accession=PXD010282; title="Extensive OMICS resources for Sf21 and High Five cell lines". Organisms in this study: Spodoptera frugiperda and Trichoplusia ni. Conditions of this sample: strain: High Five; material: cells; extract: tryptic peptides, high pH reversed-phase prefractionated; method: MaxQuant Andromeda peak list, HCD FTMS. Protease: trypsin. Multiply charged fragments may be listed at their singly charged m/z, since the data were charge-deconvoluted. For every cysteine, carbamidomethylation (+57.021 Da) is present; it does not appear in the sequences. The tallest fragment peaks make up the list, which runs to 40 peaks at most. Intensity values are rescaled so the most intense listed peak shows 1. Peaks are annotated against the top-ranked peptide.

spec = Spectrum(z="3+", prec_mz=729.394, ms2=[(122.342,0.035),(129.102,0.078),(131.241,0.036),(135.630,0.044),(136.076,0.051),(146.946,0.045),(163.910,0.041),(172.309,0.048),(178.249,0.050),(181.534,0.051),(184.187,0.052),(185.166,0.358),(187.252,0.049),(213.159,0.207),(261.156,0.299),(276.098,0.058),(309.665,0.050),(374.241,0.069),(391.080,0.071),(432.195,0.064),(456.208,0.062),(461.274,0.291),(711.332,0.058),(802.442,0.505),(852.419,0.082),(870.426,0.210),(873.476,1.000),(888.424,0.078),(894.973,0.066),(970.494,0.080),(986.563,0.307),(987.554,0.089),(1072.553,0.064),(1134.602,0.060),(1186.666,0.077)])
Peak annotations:
ion	m/z
y8	873.476
y7	802.442
a2	185.166
y9	986.563
y2	261.156
y4	461.274
b9-H2O	870.426
b2	213.159
y1-H2O	129.102
b9	888.424
y3	374.241
b11	1072.553
Best hit: VLTGDLDSSLAQLANNLSINK, 90%
Modified residues: none
Calculated mass: 2185.1590 Da
Share of listed intensity explained: 72%
Bonds covered: 9 of 20
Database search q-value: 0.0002
Protein: Phosphatidylinositol-binding clathrin assembly protein LAP isoform X1 (LOC113499322, A0A7E5W4X5)
Position in protein: 516-536
Precursor neutral mass: 2185.160 Da